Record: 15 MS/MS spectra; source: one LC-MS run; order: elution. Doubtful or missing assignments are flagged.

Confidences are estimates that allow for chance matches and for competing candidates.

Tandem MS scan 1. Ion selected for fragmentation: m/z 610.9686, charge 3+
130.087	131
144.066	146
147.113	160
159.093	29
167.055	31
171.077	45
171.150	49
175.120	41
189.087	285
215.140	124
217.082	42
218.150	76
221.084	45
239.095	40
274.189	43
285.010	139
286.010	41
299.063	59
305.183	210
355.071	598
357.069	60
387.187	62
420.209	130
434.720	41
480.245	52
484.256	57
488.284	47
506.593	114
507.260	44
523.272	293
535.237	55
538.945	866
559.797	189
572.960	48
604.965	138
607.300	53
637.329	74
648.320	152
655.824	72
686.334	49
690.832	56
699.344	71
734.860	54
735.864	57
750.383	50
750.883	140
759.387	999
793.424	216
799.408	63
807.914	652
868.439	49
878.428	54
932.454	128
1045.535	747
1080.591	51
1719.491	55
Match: DTPPKREEMVLDDSAK
Estimated confidence: 99%
Assignments: 147.113 y1, 218.150 y2, 305.183 y3, 420.209 y4, 535.237 y5, 648.320 y6, 878.428 y8, 759.387 y13 2+, 506.593 y13 3+, 807.914 y14 2+, 538.945 y14 3+, 217.082 b2, 130.087 y1-NH3, 750.383 y13-H2O 2+, 189.087 a2, 604.965 parent-H2O 3+

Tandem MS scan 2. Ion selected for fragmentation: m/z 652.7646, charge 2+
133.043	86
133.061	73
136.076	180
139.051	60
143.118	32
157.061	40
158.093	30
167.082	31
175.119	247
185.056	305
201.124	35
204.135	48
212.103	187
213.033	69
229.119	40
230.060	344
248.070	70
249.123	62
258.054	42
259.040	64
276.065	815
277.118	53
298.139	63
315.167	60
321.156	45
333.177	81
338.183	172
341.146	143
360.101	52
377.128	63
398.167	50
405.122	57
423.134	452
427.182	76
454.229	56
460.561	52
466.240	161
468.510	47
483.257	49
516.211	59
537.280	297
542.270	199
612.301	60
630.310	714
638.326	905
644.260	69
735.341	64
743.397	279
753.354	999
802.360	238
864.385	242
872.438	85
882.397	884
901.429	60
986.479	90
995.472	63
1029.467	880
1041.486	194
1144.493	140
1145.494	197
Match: C[+57.0215]DFEDTAQYR
Estimated confidence: 99%
Assignments: 175.119 y1, 338.183 y2, 466.240 y3, 537.280 y4, 638.326 y5, 753.354 y6, 882.397 y7, 1029.467 y8, 1144.493 y9, 276.065 b2, 423.134 b3, 158.093 y1-NH3, 321.156 y2-NH3, 735.341 y6-H2O, 864.385 y7-H2O, 258.054 b2-H2O, 405.122 b3-H2O, 133.043 a1, 248.070 a2, 249.123 int. FE-CO, 277.118 int. FE, 136.076 immonium Y, 1145.494 y9 isotope
Likely interfering peptide: YGPNELPAEEGK (2+), giving 204.135 y2, 333.177 y3, 630.310 y6, 743.397 y7, 872.438 y8, 986.479 y9

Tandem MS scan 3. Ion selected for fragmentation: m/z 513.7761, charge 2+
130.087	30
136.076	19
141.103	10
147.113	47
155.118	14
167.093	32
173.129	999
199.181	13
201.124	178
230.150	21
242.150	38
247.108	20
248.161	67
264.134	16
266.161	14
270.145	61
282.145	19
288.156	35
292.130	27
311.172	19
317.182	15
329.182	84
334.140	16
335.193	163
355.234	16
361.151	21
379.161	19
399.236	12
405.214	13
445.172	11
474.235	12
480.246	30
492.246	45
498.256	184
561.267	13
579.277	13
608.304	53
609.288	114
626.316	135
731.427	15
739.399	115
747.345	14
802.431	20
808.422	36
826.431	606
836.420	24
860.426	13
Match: SLSLQYSTK
Estimated confidence: 99%
Assignments: 147.113 y1, 248.161 y2, 335.193 y3, 498.256 y4, 626.316 y5, 739.399 y6, 826.431 y7, 201.124 b2, 288.156 b3, 130.087 y1-NH3, 230.150 y2-H2O, 317.182 y3-H2O, 480.246 y4-H2O, 608.304 y5-H2O, 609.288 y5-NH3, 808.422 y7-H2O, 270.145 b3-H2O, 173.129 a2, 242.150 int. LQ, 264.134 int. QY-CO, 292.130 int. QY, 311.172 int. SLQ-H2O, 329.182 int. SLQ, 361.151 int. QYS-H2O, 379.161 int. QYS, 405.214 int. LQY, 492.246 int. SLQY, 136.076 immonium Y

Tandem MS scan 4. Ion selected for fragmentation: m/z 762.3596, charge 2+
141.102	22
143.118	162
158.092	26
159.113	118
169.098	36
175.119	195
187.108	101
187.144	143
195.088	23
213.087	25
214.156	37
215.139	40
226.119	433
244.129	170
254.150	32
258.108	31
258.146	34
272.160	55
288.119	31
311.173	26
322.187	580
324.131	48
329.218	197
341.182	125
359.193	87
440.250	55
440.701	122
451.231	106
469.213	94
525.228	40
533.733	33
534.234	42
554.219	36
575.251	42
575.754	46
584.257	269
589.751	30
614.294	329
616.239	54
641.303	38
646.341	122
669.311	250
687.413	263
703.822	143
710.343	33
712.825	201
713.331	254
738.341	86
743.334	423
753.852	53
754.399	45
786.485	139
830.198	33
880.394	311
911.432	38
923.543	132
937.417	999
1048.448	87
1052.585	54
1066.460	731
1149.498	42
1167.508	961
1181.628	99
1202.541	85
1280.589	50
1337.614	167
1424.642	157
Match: VSGLTEGHEYEFR
Estimated confidence: 99%
Assignments: 175.119 y1, 322.187 y2, 451.231 y3, 614.294 y4, 743.334 y5, 880.394 y6, 440.701 y6 2+, 937.417 y7, 469.213 y7 2+, 1066.460 y8, 533.733 y8 2+, 1167.508 y9, 584.257 y9 2+, 1280.589 y10, 1337.614 y11, 669.311 y11 2+, 1424.642 y12, 712.825 y12 2+, 187.108 b2, 244.129 b3, 1202.541 b11, 158.092 y1-NH3, 1048.448 y8-H2O, 1149.498 y9-H2O, 575.251 y9-H2O 2+, 703.822 y12-H2O 2+, 169.098 b2-H2O, 226.119 b3-H2O, 440.250 b5-H2O, 159.113 a2, 753.852 parent-NH3 2+, 195.088 int. GH, 254.150 int. GLT-H2O, 258.146 int. SGL, 272.160 int. GLT, 288.119 int. TEG, 324.131 int. EGH, 359.193 int. SGLT, 534.234 y8 2+ isotope, 575.754 y9-H2O 2+ isotope, 713.331 y12 2+ isotope
Likely interfering peptide: TLQEEHVTVAQLR (2+), giving 215.139 b2, 687.413 y6, 738.341 b6, 786.485 y7, 923.543 y8, 1052.585 y9, 1181.628 y10

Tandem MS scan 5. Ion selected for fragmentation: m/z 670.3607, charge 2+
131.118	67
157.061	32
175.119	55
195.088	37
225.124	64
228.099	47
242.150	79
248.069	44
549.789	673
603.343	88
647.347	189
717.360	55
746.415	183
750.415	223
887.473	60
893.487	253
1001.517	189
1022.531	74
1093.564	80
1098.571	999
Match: IQPGGHFEVLSR
Estimated confidence: 99%
Assignments: 175.119 y1, 603.343 y5, 750.415 y6, 887.473 y7, 1001.517 y9, 1098.571 y10, 549.789 y10 2+, 242.150 b2, 225.124 b2-NH3, 195.088 int. GH
Likely interfering peptide: SC[+57.0215]AEFVSGSQLR (2+), giving 248.069 b2, 647.347 y6, 746.415 y7, 893.487 y8, 1022.531 y9, 1093.564 y10

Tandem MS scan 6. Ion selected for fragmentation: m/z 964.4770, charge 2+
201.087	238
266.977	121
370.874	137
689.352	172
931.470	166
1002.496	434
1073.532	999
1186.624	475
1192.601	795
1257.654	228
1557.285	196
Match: AEAAEQAALAANQESNIAR
Estimated confidence: 90%
Assignments: 689.352 y6, 1002.496 y9, 1073.532 y10, 1186.624 y11, 1257.654 y12, 201.087 b2

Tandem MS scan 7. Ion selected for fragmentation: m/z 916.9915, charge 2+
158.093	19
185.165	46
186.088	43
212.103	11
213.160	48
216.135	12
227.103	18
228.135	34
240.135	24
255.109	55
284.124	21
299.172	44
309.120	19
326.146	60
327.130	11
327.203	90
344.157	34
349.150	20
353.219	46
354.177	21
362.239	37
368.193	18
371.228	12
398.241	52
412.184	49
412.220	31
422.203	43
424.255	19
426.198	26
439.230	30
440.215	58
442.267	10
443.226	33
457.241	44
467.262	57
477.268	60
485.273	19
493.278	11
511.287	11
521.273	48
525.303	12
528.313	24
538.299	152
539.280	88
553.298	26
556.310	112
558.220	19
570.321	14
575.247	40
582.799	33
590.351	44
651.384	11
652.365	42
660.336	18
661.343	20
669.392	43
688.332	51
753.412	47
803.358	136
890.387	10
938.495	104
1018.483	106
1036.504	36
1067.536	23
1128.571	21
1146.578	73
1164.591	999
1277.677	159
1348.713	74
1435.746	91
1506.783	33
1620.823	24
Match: VLNASAIPEGQYIDSKK
Estimated confidence: 99%
Assignments: 362.239 y3, 477.268 y4, 590.351 y5, 753.412 y6, 938.495 y8, 1067.536 y9, 1164.591 y10, 582.799 y10 2+, 1277.677 y11, 1348.713 y12, 1435.746 y13, 1506.783 y14, 1620.823 y15, 213.160 b2, 327.203 b3, 398.241 b4, 485.273 b5, 556.310 b6, 669.392 b7, 1146.578 y10-H2O, 467.262 b5-H2O, 538.299 b6-H2O, 539.280 b6-NH3, 651.384 b7-H2O, 652.365 b7-NH3, 185.165 a2, 528.313 a6, 158.093 int. NA-CO, 186.088 int. NA, 216.135 int. SK, 227.103 int. PE, 228.135 int. LN, 284.124 int. PEG, 299.172 int. LNA, 344.157 int. NASA, 349.150 int. GQY, 412.184 int. PEGQ, 575.247 int. PEGQY, 688.332 int. PEGQYI

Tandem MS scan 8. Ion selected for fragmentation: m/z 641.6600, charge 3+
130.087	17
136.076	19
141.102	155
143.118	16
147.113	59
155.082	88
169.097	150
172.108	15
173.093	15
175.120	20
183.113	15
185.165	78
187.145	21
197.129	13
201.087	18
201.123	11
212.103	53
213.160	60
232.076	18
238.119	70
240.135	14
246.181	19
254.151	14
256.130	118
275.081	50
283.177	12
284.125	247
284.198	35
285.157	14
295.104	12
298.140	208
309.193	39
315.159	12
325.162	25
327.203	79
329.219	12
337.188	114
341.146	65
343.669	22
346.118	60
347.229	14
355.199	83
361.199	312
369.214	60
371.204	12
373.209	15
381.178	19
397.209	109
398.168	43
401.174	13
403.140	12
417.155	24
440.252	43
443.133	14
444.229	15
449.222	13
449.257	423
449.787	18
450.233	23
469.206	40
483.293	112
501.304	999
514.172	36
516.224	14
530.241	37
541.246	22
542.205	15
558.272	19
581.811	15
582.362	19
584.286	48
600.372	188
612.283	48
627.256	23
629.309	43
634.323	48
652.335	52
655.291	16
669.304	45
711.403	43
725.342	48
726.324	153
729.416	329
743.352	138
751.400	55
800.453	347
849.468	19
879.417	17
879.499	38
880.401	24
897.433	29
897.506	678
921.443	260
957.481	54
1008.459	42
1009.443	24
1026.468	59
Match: VLAC[+57.0215]NAGGPGEPAEVPGTVK
Estimated confidence: 99%
Assignments: 147.113 y1, 246.181 y2, 347.229 y3, 501.304 y5, 600.372 y6, 729.416 y7, 800.453 y8, 897.506 y9, 449.257 y9 2+, 213.160 b2, 284.198 b3, 444.229 b4, 558.272 b5, 629.309 b6, 743.352 b8, 897.433 b10, 1026.468 b11, 130.087 y1-NH3, 329.219 y3-H2O, 483.293 y5-H2O, 582.362 y6-H2O, 711.403 y7-H2O, 879.499 y9-H2O, 440.252 y9-H2O 2+, 581.811 y12-H2O 2+, 541.246 b5-NH3, 612.283 b6-NH3, 669.304 b7-NH3, 725.342 b8-H2O, 726.324 b8-NH3, 879.417 b10-H2O, 880.401 b10-NH3, 1008.459 b11-H2O, 1009.443 b11-NH3, 185.165 a2, 141.102 int. PA-CO, 155.082 int. GP, 169.097 int. PA, 173.093 int. AE-CO, 183.113 int. TV-H2O, 197.129 int. VP, 201.087 int. AE, 201.123 int. TV, 212.103 int. GGP, 232.076 int. AC[+57.0215], 238.119 int. PGT-H2O, 254.151 int. VPG, 256.130 int. PGT, 275.081 int. C[+57.0215]N, 284.125 int. PGE, 298.140 int. EPA, 341.146 int. GPGE, 346.118 int. AC[+57.0215]N, 355.199 int. VPGT, 381.178 int. PGEP, 397.209 int. PAEV, 403.140 int. C[+57.0215]NAG, 417.155 int. AC[+57.0215]NA

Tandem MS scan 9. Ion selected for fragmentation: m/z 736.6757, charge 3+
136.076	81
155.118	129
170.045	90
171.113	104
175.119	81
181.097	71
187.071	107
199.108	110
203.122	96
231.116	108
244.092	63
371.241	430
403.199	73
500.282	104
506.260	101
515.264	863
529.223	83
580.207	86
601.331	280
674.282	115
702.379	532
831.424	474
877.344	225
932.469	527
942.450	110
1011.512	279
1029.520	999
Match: VMAENEYGVGEPTETTEPVR
Estimated confidence: 99%
Assignments: 175.119 y1, 371.241 y3, 500.282 y4, 601.331 y5, 702.379 y6, 831.424 y7, 932.469 y8, 1029.520 y9, 515.264 y9 2+, 231.116 b2, 674.282 b6, 1011.512 y9-H2O, 506.260 y9-H2O 2+, 877.344 b8-NH3, 203.122 a2, 171.113 int. PT-CO, 181.097 int. PT-H2O, 187.071 int. GE, 199.108 int. PT, 244.092 int. EN, 136.076 immonium Y

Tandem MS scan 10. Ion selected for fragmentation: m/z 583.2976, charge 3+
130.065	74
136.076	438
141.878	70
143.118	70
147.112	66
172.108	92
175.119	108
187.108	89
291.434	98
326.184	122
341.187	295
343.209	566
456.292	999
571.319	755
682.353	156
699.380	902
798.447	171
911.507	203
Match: VAQGWSYSAVQDIPAR
Estimated confidence: 90%
Assignments: 175.119 y1, 343.209 y3, 172.108 y3 2+, 456.292 y4, 571.319 y5, 699.380 y6, 798.447 y7, 326.184 y3-NH3, 682.353 y6-NH3, 341.187 y6-H2O 2+, 143.118 a2, 136.076 immonium Y

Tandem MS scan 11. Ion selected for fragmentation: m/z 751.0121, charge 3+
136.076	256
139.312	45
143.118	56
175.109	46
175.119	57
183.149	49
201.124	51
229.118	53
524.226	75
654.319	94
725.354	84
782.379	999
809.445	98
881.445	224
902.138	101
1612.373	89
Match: EDSGQYAAYISNAVGAAYSSAR
Estimated confidence: 60%
Assignments: 175.119 y1, 654.319 y6, 725.354 y7, 782.379 y8, 881.445 y9, 201.124 int. IS, 136.076 immonium Y

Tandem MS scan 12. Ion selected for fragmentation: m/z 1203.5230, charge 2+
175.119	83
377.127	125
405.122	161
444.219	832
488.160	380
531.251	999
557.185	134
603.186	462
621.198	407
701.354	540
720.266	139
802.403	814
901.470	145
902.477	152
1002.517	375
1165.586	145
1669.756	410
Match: C[+57.0215]NFTDVSEC[+57.0215]QYTVTGLSPGDR
Estimated confidence: 90%
Assignments: 175.119 y1, 444.219 y4, 531.251 y5, 701.354 y7, 802.403 y8, 901.470 y9, 1002.517 y10, 1165.586 y11, 1669.756 y15, 405.122 b3-NH3, 621.198 b5-NH3, 720.266 b6-NH3, 902.477 y9 isotope

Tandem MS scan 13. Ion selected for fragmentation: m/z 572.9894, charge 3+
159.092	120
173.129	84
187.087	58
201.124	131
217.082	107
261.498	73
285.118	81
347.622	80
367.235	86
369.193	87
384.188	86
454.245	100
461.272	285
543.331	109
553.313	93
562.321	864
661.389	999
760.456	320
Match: LAWTVVASEVVTNSLK
Estimated confidence: 90%
Assignments: 461.272 y4, 562.321 y5, 661.389 y6, 760.456 y7, 454.245 b4-H2O, 553.313 b5-H2O, 173.129 int. TV-CO, 201.124 int. TV, 217.082 int. SE, 159.092 immonium W

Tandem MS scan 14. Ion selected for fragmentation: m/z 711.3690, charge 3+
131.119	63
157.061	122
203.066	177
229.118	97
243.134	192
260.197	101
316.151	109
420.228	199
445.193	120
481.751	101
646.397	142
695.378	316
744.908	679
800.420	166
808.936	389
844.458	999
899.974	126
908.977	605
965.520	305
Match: SDLEAQVESLREELLC[+57.0215]LK
Estimated confidence: 99%
Assignments: 260.197 y2, 420.228 y3, 646.397 y5, 695.378 y11 2+, 744.908 y12 2+, 808.936 y13 2+, 844.458 y14 2+, 908.977 y15 2+, 965.520 y16 2+, 203.066 b2, 316.151 b3, 445.193 b4, 800.420 y13-NH3 2+, 899.974 y15-H2O 2+, 229.118 int. DL, 243.134 int. LE

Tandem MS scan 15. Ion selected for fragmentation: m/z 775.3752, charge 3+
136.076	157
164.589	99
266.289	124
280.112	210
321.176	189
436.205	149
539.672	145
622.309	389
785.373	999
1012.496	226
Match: C[+57.0215]FIGLEGSTSFLNLYSVDSSK
Estimated confidence: 90%
Assignments: 321.176 y3, 436.205 y4, 622.309 y6, 785.373 y7, 1012.496 y9, 280.112 a2, 136.076 immonium Y

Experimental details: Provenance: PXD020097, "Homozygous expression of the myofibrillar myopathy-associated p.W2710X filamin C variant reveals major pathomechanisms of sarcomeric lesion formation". In terms of species, the sample is from Mus musculus. Experimental condition: material: soleus muscle fiber sarcoplasm, laser-microdissected; extract: tryptic digest. The digestion used trypsin. The instrument used was Q Exactive.